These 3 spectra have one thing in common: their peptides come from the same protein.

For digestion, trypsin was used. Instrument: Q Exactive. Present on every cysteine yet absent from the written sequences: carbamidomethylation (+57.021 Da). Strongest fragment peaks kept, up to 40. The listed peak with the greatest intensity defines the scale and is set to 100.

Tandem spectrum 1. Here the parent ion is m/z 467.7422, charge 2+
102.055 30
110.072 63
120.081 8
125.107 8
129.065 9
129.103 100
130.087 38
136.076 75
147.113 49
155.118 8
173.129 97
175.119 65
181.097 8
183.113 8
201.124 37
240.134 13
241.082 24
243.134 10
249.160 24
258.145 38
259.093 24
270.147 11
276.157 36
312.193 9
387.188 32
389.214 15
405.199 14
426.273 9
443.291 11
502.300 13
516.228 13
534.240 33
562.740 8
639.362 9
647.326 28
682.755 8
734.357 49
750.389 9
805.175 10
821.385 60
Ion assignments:
  147.113 y1 +K
  276.157 y2 +E
  405.199 y3 +E
  534.240 y4 +E
  647.326 y5 +I
  734.357 y6 +S
  821.385 y7 +S
  201.124 b2 +LS
  129.103 y1-H2O
  130.087 y1-NH3
  258.145 y2-H2O
  387.188 y3-H2O
  516.228 y4-H2O
  183.113 b2-H2O
  270.147 b3-H2O
  173.129 a2
  241.082 int(EE-H2O)
  243.134 int(IE)
  259.093 int(EE)
  102.055 imm(E)
Proposed sequence: LSSIEEEK (confidence 99%)

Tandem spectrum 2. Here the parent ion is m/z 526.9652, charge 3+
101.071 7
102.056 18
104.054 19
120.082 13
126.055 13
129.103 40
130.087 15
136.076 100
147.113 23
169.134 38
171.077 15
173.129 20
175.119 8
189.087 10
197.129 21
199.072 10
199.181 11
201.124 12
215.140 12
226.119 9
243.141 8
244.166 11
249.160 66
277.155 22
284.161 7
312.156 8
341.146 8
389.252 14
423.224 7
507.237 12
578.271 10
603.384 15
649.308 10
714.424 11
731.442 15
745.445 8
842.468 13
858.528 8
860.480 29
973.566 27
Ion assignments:
  147.113 y1 +K
  389.252 y3 +NK
  603.384 y5 +TL
  731.442 y6 +Q
  860.480 y7 +E
  973.566 y8 +L
  129.103 y1-H2O
  130.087 y1-NH3
  714.424 y6-NH3
  842.468 y7-H2O
  199.072 b2-H2O
  312.156 b3-H2O
  102.056 a1
  189.087 a2
  173.129 int(SI-CO)
  197.129 int(TL-H2O)
  201.124 int(SI)
  215.140 int(TL)
  249.160 int(LY-CO)
  277.155 int(LY)
  101.071 imm(Q)
  136.076 imm(Y)
Proposed sequence: ESILYLEQTLNKK (confidence 99%)

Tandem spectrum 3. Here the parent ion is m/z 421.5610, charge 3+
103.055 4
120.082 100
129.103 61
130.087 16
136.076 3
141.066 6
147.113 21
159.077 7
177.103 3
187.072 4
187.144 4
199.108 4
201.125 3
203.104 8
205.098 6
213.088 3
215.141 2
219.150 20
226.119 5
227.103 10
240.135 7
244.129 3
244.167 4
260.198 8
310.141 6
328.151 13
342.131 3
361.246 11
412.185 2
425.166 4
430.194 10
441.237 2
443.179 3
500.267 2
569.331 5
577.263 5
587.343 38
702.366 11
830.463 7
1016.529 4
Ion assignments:
  147.113 y1 +K
  260.198 y2 +L
  361.246 y3 +T
  587.343 y5 +PE
  702.366 y6 +D
  830.463 y7 +K
  1016.529 y9 +GE
  129.103 y1-H2O
  130.087 y1-NH3
  569.331 y5-H2O
  219.150 a2
  159.077 int(GE-CO)
  177.103 int(FG-CO)
  187.072 int(GE)
  187.144 int(TL-CO)
  199.108 int(PE-CO)
  205.098 int(FG)
  213.088 int(DP)
  215.141 int(TL)
  227.103 int(PE)
  244.129 int(KD)
  310.141 int(PET-H2O)
  328.151 int(PET)
  342.131 int(DPE)
  430.194 int(GEKD)
  441.237 int(PETL)
  443.179 int(DPET)
  120.082 imm(F)
Proposed sequence: VFGEKDPETLK (confidence 99%)

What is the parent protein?
ABC transporter permease (FUT82_12470, A0AAE6M8R2, Treponema phagedenis).

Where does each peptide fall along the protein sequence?
ESILYLEQTLNKK (395-407), LSSIEEEK (417-424), VFGEKDPETLK (514-524).

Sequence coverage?
5% of the protein: 32 of 615 residues.